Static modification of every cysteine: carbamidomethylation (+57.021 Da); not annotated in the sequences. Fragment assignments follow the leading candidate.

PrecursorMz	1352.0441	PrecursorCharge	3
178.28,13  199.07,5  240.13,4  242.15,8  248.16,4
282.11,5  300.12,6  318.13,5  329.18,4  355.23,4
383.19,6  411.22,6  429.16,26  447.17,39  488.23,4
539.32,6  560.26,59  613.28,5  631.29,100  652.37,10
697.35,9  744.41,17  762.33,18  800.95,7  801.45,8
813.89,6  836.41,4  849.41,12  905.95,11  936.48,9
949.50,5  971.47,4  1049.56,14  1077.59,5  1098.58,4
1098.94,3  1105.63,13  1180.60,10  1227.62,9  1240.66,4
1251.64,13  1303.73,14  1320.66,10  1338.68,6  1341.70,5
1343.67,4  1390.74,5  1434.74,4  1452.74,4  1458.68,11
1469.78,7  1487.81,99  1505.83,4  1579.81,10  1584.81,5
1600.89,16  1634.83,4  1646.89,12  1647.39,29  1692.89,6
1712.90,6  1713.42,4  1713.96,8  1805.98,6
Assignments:
| m/z | ion |
|---|---|
| 248.16 | y_2 +TK |
| 411.22 | y_3 +Y |
| 539.32 | y_4 +K |
| 1105.63 | y_9 |
| 1303.73 | y_11 +PT |
| 1390.74 | y_12 +S |
| 1487.81 | y_13 +P |
| 744.41 | y_13++ |
| 1600.89 | y_14 +L |
| 800.95 | y_14++ |
| 1713.96 | y_15 +L |
| 1646.89 | y_31++ |
| 318.13 | b_3 +[Acetyl]-TSS |
| 447.17 | b_4 +E |
| 560.26 | b_5 +I |
| 631.29 | b_6 +A |
| 762.33 | b_7 +M |
| 1458.68 | b_14 |
| 813.89 | b_16++ +PA |
| 849.41 | b_17++ +A |
| 905.95 | b_18++ +L |
| 971.47 | b_19++ +M |
| 1227.62 | b_24++ |
| 300.12 | b_3-H2O |
| 429.16 | b_4-H2O |
| 613.28 | b_6-H2O |
| 240.13 | internal-PAA |
| 242.15 | internal-LQ |
| 329.18 | internal-SLQ |
| 355.23 | internal-LQL |
| 383.19 | internal-PGEV |
| 801.45 | y_14++ M+1 |
| 1647.39 | y_31++ M+1 |
Ranked matches:
1. [Acetyl]-TSSEIAMPGEVKADPAALMASLQLLPSPTPNLEIKYTK (confidence 99%)
Formula: C180H297N43O58S2
Theoretical neutral mass: 4053.1054 Da
Mass error: +1.2 ppm
Backbone bonds with an ion: 19 of 37
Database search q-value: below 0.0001
Protein: Retinal dehydrogenase 2 (Aldh1a2, Q62148)
Residues: 2-39
Order taken from the database: T1-S3, P8-D14, P15-A16, A20-Q23, P28-T29, P30-I34, T37-K38

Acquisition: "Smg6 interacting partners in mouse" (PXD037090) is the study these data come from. The material is from Mus musculus. Experimental condition: material: chromatoid body from testis; genotype: Smg6 germ-cell conditional knockout (Ngn3-Cre); extract: DDX4 immunoprecipitation (chromatoid body isolation). Proteins were cut into peptides with trypsin. Spectra were acquired by HCD fragmentation; the instrument was LTQ Orbitrap Elite.